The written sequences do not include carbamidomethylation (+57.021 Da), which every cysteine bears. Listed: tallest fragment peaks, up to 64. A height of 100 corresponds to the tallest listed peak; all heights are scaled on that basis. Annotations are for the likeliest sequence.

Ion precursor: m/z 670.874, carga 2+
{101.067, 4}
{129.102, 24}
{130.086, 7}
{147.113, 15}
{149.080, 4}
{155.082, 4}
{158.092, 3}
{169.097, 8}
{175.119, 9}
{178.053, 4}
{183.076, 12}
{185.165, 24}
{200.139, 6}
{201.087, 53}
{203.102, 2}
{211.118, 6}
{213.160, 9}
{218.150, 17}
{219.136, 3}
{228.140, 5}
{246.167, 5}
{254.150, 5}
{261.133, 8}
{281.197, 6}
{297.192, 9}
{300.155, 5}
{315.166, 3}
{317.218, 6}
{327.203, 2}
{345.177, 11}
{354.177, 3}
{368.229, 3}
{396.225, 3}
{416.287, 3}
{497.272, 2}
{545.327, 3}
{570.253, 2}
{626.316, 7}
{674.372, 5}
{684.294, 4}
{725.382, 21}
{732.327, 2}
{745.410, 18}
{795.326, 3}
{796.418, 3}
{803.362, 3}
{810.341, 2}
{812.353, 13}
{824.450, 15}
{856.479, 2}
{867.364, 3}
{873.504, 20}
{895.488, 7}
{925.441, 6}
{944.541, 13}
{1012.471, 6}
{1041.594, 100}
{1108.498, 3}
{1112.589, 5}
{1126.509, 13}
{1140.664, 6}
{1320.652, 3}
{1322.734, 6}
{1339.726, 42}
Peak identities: y1 +K = 147.113; y2 +A = 218.150; y3 +V = 317.218; y4 +V = 416.287; y5 +E = 545.327; y6 +E = 674.372; y7 +A = 745.410; y8 +K = 873.504; y9 +A = 944.541; y10 +P = 1041.594; y11 +V = 1140.664; b2 +EA = 201.087; b3 +V = 300.155; b8 = 796.418; y1-18 = 129.102; y1-17 = 130.086; y2-18 = 200.139; y8-17 = 856.479; b2-18 = 183.076; int PA = 169.097; int PAK = 297.192; int PAKA = 368.229; int PAKAE = 497.272; int PAKAEE = 626.316
Sequences that fit:
1. EAVPAKAEEVVAK (99%)
Formula: C59H101N15O20; Intensity explained: 55%; Bond coverage: 11 of 12; From protein: Uncharacterized protein (LOC112290493, A9TG04); Order taken from the database: E1-A2

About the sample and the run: The study examines the role of acylamino acid-releasing enzymes (AARE), proteases acting on oxidized proteins, in plant ageing in the moss Physcomitrella and in Arabidopsis. Proteomics here covers immunoprecipitations of Citrine-tagged PpAARE isoforms from Physcomitrella protonema to identify the tagged protein and its interaction partners, including other AARE isoforms. The peptides come from proteins digested with trypsin. Instrument for these spectra: Q Exactive.